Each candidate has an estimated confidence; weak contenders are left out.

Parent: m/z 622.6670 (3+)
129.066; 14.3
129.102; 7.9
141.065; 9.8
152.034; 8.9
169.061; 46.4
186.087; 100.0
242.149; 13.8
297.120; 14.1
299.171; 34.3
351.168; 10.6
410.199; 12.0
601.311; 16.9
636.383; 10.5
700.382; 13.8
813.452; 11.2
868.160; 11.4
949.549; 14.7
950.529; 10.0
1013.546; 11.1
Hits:
1. GQLQGQLQAEIVHLGM(+15.99)K (confidence 90%)
Formula: C80H136N24O25S; Calculated mass: 1864.9829 Da; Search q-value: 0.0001; Protein match: Cyclic phosphodiesterase (CHLRE_10g419600v5, A8ICY4); Species: Chlamydomonas reinhardtii; Measured neutral mass: 1864.979 Da; Residues whose order the peaks leave open: G1-Q2, Q4-Q8, A9-I11, H13-L14, G15-K17
Labelled peaks: 186.087: b_2+, 169.061: b_2-NH3+, 299.171: b_3+, 601.311: y_5+, 949.549: y_9-CH4SO+, 700.382: y_6+, 242.149: int QL, 410.199: b_4-NH3+, 1013.546: y_9+, 351.168: y_3+, 636.383: y_6-CH4SO+, 129.102: y_1-H2O+

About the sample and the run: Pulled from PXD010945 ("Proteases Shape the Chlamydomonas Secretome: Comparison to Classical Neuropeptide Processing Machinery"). Source organism: Chlamydomonas reinhardtii. Experimental condition: material: soluble secretome of mating gametes; extract: SDS-PAGE gel slice, tryptic digest. Proteolysis was carried out with trypsin. Run on Orbitrap Fusion.